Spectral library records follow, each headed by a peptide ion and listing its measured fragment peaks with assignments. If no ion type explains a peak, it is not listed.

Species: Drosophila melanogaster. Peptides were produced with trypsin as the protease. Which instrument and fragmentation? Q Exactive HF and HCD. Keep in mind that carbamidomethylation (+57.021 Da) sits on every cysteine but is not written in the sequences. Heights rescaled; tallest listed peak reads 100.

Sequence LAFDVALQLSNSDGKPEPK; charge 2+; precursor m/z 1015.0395
157.133	27	a2
185.128	47	b2
244.166	90	y2
263.102	18	internal FD
286.140	18	internal DVA
313.188	29	internal ALQ
334.140	36	internal AFD
362.171	15	internal FDV
399.224	24	internal DVAL
433.209	31	internal AFDV
447.222	56	b4
470.261	96	y4
546.293	36	b5
617.330	64	b6
655.378	66	y6
730.418	23	b7
770.402	15	y7
857.435	24	y8
858.467	23	b8
971.484	30	y9
1058.511	100	y10
1154.576	14	y11-NH3
1171.595	98	y11
1281.654	15	y12-H2O
1282.628	54	y12-NH3
1299.658	69	y12
1412.738	71	y13
1466.759	15	y14-NH3
1483.778	74	y14
How sure: confident, 99%

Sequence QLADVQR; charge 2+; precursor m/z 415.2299
72.082	31	Imm-V
84.045	23	Imm-Q-NH3
86.097	100	Imm-L/I
101.071	33	a1
158.093	7	y1-NH3
175.119	55	y1
187.071	15	internal AD
214.155	34	a2
224.139	27	b2-H2O
225.123	7	b2-NH3
286.150	16	y2-NH3
303.178	36	y2
402.246	73	y3
406.224	66	prec-H2O++
410.203	17	b4-H2O
517.274	44	y4
588.309	57	y5
How sure: confident, 99%

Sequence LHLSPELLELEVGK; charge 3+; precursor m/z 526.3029
110.071	49	Imm-H
129.102	34	y1-H2O
147.113	16	y1
204.135	71	y2
251.150	62	b2
303.204	65	y3
364.234	44	b3
372.178	19	internal ELE
432.244	14	y4
433.251	15	b4-H2O
451.268	75	b4
545.326	66	y5
674.370	100	y6
677.362	86	b6
695.394	14	internal PELLEL
787.456	34	y7
How sure: confident, 99%